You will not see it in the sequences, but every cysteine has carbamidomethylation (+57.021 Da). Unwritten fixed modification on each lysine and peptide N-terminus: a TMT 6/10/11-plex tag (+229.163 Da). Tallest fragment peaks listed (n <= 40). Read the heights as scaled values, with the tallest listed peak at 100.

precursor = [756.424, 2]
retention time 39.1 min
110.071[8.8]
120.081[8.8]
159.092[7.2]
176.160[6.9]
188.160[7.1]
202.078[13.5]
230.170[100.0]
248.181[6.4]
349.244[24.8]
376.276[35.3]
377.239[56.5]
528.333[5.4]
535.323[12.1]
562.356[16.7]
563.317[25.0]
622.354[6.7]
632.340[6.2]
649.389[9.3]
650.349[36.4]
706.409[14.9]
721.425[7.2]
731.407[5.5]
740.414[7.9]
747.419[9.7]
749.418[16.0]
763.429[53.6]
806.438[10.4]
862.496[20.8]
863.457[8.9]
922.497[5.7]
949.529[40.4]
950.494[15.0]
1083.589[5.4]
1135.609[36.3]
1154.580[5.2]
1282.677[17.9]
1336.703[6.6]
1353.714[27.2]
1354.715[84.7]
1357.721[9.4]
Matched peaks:
mz,ion
120.081,imm. F
159.092,imm. W
230.170,intact tag
349.244,a1
376.276,y1
377.239,b1
535.323,a2
562.356,y2
563.317,b2
622.354,a3
632.340,b3-H2O
649.389,y3
650.349,b3
706.409,y4
721.425,a4
731.407,b4-H2O
747.419,p-H2O^2
749.418,b4
763.429,y5
806.438,b5
862.496,y6
863.457,b6
922.497,a7
949.529,y7
950.494,b7
1135.609,y8
Call: FWSVGGSWK
Conf.: very strong
Alternatives: -
Modifications: only the fixed ones
Elemental formula: C68[13C]8H108N14[15N]2O16
Calculated monoisotopic mass: 1510.8338 Da
Cleavages seen: 8 of 8
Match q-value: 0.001
Precursor neutral mass: 1510.833 Da
Stretches of unproven order: none

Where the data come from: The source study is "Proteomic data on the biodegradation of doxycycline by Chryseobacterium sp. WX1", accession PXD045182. In terms of species, the sample is from Chryseobacterium sp. P567. The protease here was trypsin. The fragmentation method was HCD, and the measurements were made on Orbitrap Exploris 480.